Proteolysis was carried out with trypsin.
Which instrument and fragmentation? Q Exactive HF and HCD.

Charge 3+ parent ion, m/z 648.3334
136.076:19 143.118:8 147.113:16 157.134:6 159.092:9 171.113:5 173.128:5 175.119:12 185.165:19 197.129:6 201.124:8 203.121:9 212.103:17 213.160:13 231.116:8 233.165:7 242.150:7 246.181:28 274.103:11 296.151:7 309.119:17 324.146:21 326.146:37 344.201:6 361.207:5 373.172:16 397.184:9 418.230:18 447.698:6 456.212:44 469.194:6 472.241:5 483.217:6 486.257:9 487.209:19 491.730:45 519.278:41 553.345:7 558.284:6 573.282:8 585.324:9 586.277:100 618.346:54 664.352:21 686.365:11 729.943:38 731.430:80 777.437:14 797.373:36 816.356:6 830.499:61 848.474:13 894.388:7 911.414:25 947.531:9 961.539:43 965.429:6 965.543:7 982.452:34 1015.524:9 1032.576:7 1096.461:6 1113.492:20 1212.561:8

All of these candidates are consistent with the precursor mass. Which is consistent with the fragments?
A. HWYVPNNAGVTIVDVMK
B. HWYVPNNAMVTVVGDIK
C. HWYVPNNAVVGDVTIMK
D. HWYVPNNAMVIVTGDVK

HWYVPNNAMVIVTGDVK, labeled D. Matched b and y ions stand at 11 for A, 15 for B, 11 for C and 20 for D.

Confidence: 99%
Marked peaks:
147.113  y1
246.181  y2
361.207  y3
418.230  y4
519.278  y5
618.346  y6
731.430  y7
830.499  y8
961.539  y9
1032.576  y10
324.146  b2
487.209  b3
586.277  b4
797.373  b6
911.414  b7
456.212  b7++
982.452  b8
491.730  b8++
1113.492  b9
1212.561  b10
469.194  b3-H2O
894.388  b7-NH3
447.698  b7-NH3++
965.429  b8-NH3
483.217  b8-NH3++
1096.461  b9-NH3
296.151  a2
558.284  a4
173.128  int. VT-CO
185.165  int. VI-CO
197.129  int. VP
201.124  int. VT
203.121  int. MV-CO
212.103  int. PN
213.160  int. VI
231.116  int. MV
274.103  int. TGD
326.146  int. PNN
344.201  int. MVI
373.172  int. VTGD
397.184  int. PNNA
136.076  imm Y
159.092  imm W